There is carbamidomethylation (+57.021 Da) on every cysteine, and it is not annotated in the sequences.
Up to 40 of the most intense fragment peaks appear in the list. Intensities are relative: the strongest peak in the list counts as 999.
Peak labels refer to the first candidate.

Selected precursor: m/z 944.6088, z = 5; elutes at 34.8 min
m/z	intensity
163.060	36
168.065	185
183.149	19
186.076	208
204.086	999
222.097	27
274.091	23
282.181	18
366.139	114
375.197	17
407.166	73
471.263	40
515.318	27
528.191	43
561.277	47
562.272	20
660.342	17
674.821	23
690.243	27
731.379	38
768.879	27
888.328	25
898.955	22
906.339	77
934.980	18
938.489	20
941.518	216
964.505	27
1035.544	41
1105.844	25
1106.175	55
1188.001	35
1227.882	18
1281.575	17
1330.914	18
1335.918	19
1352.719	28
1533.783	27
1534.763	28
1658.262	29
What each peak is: -
Top candidate: unidentified

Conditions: The peptides come from proteins digested with trypsin. Fragmentation | HCD.